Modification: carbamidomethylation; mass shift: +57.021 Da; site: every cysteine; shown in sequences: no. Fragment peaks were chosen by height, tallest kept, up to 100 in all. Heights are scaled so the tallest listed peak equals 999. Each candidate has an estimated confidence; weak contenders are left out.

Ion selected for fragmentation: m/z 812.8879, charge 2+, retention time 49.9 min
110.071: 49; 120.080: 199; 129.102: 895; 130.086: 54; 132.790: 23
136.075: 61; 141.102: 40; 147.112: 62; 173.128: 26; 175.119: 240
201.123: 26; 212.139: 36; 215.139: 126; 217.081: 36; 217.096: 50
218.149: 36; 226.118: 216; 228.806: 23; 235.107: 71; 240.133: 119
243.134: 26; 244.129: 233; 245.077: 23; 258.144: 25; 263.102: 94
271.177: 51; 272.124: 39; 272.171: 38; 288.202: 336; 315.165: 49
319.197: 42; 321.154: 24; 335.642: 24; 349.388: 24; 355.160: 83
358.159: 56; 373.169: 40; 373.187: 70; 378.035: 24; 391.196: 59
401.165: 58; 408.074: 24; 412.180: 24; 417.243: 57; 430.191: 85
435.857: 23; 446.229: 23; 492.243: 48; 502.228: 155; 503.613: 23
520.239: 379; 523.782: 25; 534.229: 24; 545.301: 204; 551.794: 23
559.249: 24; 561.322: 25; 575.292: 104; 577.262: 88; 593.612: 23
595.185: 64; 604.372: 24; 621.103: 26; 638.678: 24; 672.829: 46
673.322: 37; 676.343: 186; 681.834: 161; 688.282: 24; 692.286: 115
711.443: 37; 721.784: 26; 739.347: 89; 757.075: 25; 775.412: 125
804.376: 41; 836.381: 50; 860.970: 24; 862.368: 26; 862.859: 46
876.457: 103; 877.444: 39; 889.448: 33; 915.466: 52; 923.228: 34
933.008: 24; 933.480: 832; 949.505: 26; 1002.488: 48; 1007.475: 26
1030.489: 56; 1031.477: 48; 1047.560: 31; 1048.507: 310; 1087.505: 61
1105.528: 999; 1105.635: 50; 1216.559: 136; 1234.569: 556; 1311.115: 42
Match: FDKEGN(deam)GTVMGAELR
Reliability: possible
Runners-up: FDKEGN(deam)GTVMGAEIR (possible)
Leucine and isoleucine cannot be told apart here.
Measured neutral mass: 1623.761 Da
Peaks accounted for, taking the likeliest candidate:
m/z 120.080: imm. F
m/z 173.128: int. TV-28
m/z 175.119: y(1)
m/z 201.123: int. TV
m/z 215.139: int. EL-28
m/z 235.107: a(2)
m/z 240.133: int. KE-18
m/z 243.134: int. EL
m/z 244.129: int. DK
m/z 258.144: int. KE
m/z 263.102: b(2)
m/z 271.177: y(2)-17
m/z 288.202: y(2)
m/z 315.165: int. KEG
m/z 355.160: int. DKE-18
m/z 373.169: int. DKE
m/z 373.187: b(3)-18
m/z 391.196: b(3)
m/z 417.243: y(3)
m/z 430.191: int. DKEG
m/z 492.243: a(4)
m/z 502.228: b(4)-18
m/z 520.239: b(4)
m/z 545.301: y(5)
m/z 559.249: b(5)-18
m/z 577.262: b(5)
m/z 672.829: y(13)-18(2+)
m/z 673.322: y(13)-17(2+)
m/z 676.343: y(6)
m/z 681.834: y(13)(2+)
m/z 692.286: b(6)
m/z 739.347: y(14)(2+)
m/z 775.412: y(7)
m/z 804.376: prec-17(2+)
m/z 876.457: y(8)
m/z 915.466: y(9)-18
m/z 933.480: y(9)
m/z 1030.489: y(10)-18
m/z 1031.477: y(10)-17
m/z 1048.507: y(10)
m/z 1105.528: y(11)
m/z 1216.559: y(12)-18
m/z 1234.569: y(12)

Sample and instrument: Organism: Homo sapiens. Experimental condition: clinical group: histologically normal; time: adult; material: heart; extract: SDS-PAGE gel protein fractionation; method: gel fractionation, LTQ Orbitrap Elite; fraction: 17. Fragmentation was carried out by HCD.